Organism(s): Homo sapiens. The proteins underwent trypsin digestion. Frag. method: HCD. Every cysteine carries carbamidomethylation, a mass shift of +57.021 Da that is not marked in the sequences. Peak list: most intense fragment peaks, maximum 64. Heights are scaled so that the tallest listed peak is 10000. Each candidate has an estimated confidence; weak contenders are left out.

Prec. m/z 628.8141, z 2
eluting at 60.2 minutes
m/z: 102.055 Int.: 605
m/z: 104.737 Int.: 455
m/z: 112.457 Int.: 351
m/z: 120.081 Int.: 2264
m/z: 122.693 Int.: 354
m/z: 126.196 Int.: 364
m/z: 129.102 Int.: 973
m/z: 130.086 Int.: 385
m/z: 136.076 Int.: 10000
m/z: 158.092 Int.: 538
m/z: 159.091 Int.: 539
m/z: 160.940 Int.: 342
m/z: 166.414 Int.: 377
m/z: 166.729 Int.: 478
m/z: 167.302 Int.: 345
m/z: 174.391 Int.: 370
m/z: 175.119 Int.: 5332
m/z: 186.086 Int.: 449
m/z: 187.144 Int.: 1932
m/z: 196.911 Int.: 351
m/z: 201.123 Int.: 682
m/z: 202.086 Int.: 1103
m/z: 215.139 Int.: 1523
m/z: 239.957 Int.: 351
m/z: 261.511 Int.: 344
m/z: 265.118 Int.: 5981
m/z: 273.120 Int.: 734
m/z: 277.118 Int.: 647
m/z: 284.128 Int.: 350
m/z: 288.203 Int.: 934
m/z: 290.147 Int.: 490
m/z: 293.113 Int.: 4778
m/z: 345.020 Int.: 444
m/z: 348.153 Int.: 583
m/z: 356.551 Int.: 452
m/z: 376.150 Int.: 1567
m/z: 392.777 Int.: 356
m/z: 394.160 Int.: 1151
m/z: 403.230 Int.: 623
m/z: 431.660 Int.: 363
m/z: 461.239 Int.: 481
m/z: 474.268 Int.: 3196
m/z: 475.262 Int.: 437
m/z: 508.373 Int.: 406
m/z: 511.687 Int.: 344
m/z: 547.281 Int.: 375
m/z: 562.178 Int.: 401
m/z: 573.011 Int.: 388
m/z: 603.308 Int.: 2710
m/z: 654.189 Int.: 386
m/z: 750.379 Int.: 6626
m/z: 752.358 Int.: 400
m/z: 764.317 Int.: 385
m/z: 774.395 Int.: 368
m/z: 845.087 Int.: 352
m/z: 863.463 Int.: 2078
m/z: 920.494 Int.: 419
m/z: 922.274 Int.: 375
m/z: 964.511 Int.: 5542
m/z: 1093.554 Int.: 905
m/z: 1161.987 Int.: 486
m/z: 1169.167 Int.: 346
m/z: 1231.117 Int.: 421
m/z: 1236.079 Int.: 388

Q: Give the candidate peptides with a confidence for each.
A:
- YETLFQ(+0.98)ALDR | 0.99

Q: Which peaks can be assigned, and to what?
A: 175.12 y1; 290.15 y2; 403.23 y3; 474.27 y4; 603.31 y5; 750.38 y6; 863.46 y7; 964.51 y8; 1093.55 y9; 547.28 y9++; 293.11 b2; 394.16 b3; 158.09 y1-NH3; 273.12 y2-NH3; 376.15 b3-H2O; 265.12 a2; 187.14 internal TL-CO; 215.14 internal TL; 277.12 internal FQ(+0.98); 348.15 internal FQ(+0.98)A; 461.24 internal LFQ(+0.98)A; 102.06 imm. E; 120.08 imm. F; 136.08 imm. Y

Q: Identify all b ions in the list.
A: b2 and b3.

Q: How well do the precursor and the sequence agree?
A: That is an error of +4.1 ppm, since the calculated m/z is 628.8115.

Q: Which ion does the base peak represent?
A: The signal at m/z 136.076 corresponds to imm. Y, namely the immonium ion of tyrosine.

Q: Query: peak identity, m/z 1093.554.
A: m/z 1093.554 corresponds to y9, i.e. the last 9 residues (ETLFQALDR), charge 1+.